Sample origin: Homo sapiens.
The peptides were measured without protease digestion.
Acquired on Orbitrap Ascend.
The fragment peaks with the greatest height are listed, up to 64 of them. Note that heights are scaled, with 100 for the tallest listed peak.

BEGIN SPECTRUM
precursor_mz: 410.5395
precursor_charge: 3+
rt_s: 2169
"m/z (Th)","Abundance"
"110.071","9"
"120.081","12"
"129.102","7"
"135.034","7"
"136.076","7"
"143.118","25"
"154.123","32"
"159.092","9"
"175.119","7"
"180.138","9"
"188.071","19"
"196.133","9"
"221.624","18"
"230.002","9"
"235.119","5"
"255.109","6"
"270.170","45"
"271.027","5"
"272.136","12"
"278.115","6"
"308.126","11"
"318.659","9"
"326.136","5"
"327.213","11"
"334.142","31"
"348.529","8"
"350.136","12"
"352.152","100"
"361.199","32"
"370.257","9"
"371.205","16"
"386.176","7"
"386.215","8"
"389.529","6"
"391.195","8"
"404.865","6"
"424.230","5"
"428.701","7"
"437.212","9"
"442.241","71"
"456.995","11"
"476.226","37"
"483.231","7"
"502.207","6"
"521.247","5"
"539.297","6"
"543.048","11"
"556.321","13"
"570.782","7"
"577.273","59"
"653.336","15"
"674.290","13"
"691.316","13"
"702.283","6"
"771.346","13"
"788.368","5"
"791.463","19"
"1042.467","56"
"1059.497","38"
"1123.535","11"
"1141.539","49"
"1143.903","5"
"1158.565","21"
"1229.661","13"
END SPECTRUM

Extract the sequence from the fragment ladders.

Precursor at m/z 410.5395 and 3+, hence neutral mass 1228.597 Da.

y series (read from the C-terminus; start 19.018, water plus a proton):
y2 361.199: +342.181 = a gap (could be R + W, in either order)
y3 476.226: +115.027 = D
y4 577.273: +101.047 = T
y5 691.316: +114.043 = N
y6 788.368: +97.052 = P
y8 1059.497: +271.129 = a gap (could be D + R, in either order)
y9 1158.565: +99.068 = V
Gap from the last y ion to MH+: 71.04 = A

Reading from the N-terminal end, the b series starts at a proton (1.007):
b ion 327.213: +326.206 = a gap, left open
b ion 442.241: +115.028 = D
b ion 539.297: +97.056 = P
b ion 653.336: +114.039 = N

The complement of y 1059.497 lies 156.10 from b 327.213: R

Partial sequence: AVRDPNTD{342.181}.

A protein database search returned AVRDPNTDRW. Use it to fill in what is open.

342.181 Da is RW, whose residues add up to 342.180.
The peptide's calculated mass is 1228.595 Da.

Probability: 0.99
Ion assignments: [(361.199, "y2"), (476.226, "y3"), (577.273, "y4"), (691.316, "y5"), (788.368, "y6"), (1059.497, "y8"), (1158.565, "y9"), (327.213, "b3"), (442.241, "b4"), (221.624, "b4(2+)"), (539.297, "b5"), (653.336, "b6"), (674.290, "y5-NH3"), (771.346, "y6-NH3"), (386.176, "y6-NH3(2+)"), (1042.467, "y8-NH3"), (521.247, "y8-H2O(2+)"), (1141.539, "y9-NH3"), (570.782, "y9-H2O(2+)"), (424.230, "b4-H2O"), (318.659, "b6-NH3(2+)"), (143.118, "a2"), (404.865, "precursor-NH3(3+)"), (272.136, "int. RD"), (371.205, "int. VRD"), (483.231, "int. RDPN"), (159.092, "Imm-W")]